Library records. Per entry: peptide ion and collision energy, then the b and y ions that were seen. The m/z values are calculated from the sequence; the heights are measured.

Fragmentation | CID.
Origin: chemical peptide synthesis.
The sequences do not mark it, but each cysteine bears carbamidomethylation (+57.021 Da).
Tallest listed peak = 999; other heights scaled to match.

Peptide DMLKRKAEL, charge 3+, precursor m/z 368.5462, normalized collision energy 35
{132.102, 46} y1
{247.075, 58} b2
{261.145, 2} y2
{308.692, 29} y5^2+
{322.681, 7} b5^2+
{360.159, 11} b3
{372.740, 56} y6^2+
{386.729, 12} b6^2+
{422.247, 23} b7^2+
{429.282, 999} y7^2+
{460.277, 14} y4
{486.768, 318} b8^2+
{494.802, 88} y8^2+
{616.378, 4} y5
{644.355, 1} b5
{744.473, 2} y6
{772.450, 1} b6
{843.487, 1} b7
{857.557, 1} y7

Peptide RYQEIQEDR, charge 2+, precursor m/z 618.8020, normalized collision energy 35
{175.119, 90} y1
{274.127, 9} y4^2+
{289.140, 3} b4^2+
{290.146, 570} y2
{320.172, 31} b2
{345.682, 3} b5^2+
{395.190, 1} y6^2+
{409.711, 1} b6^2+
{419.188, 25} y3
{448.230, 59} b3
{459.220, 2} y7^2+
{474.233, 4} b7^2+
{540.751, 5} y8^2+
{547.247, 48} y4
{577.273, 389} b4
{660.331, 349} y5
{690.357, 223} b5
{789.374, 67} y6
{818.416, 249} b6
{917.432, 97} y7
{947.458, 917} b7
{1062.485, 999} b8
{1080.496, 290} y8

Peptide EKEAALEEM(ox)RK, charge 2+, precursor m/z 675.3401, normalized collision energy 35
{258.145, 98} b2
{265.134, 20} b5^2+
{303.214, 15} y2
{386.198, 198} b7^2+
{387.187, 371} b3
{446.731, 54} y7^2+
{450.249, 238} y3
{450.719, 238} b8^2+
{458.225, 126} b4
{482.250, 137} y8^2+
{529.262, 251} b5
{546.771, 552} y9^2+
{579.292, 999} y4
{602.287, 572} b10^2+
{642.346, 209} b6
{708.334, 544} y5
{771.388, 226} b7
{821.419, 518} y6
{892.456, 619} y7
{900.431, 165} b8
{963.493, 586} y8
{1047.466, 34} b9
{1092.535, 448} y9
{1203.567, 58} b10
{1220.630, 43} y10

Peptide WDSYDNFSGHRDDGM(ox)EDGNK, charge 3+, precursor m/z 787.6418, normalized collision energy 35
{261.156, 13} y2
{302.114, 242} b2
{318.177, 353} y3
{355.145, 27} y6^2+
{389.146, 104} b3
{433.204, 121} y4
{441.169, 49} y8^2+
{552.209, 19} b4
{562.247, 39} y5
{576.733, 201} y10^2+
{605.233, 8} b10^2+
{645.262, 78} y11^2+
{667.236, 172} b5
{673.773, 302} y12^2+
{683.284, 112} b11^2+
{709.282, 54} y6
{717.289, 457} y13^2+
{740.797, 221} b12^2+
{766.304, 999} y7
{781.279, 23} b6
{790.823, 11} y14^2+
{798.311, 107} b13^2+
{847.845, 880} y15^2+
{881.331, 189} y8
{905.358, 667} y16^2+
{928.347, 41} b7
{964.861, 83} b16^2+
{996.357, 112} y9
{1015.379, 235} b8
{1022.374, 888} b17^2+
{1050.885, 17} b18^2+
{1072.401, 42} b9
{1087.919, 730} y19^2+
{1107.906, 309} b19^2+
{1152.459, 18} y10
{1209.460, 40} b10
{1289.517, 8} y11
{1433.571, 9} y13
{1595.615, 3} b13

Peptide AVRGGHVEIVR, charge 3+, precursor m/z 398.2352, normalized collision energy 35
{164.111, 20} b3^2+
{171.113, 8} b2
{175.119, 78} y1
{194.139, 1} y3^2+
{221.132, 1} b5^2+
{274.187, 74} y2
{289.662, 847} b6^2+
{308.195, 196} y5^2+
{327.214, 15} b3
{339.196, 363} b7^2+
{376.724, 32} y6^2+
{384.235, 19} b4
{387.271, 683} y3
{403.717, 191} b8^2+
{405.235, 4} y7^2+
{433.746, 32} y8^2+
{441.257, 37} b5
{460.259, 87} b9^2+
{509.793, 15} b10^2+
{511.796, 41} y9^2+
{516.314, 999} y4
{561.331, 32} y10^2+
{578.316, 719} b6
{615.382, 315} y5
{677.384, 10} b7
{752.441, 1} y6
{806.427, 5} b8
{809.463, 1} y7
{866.484, 1} y8
{919.511, 1} b9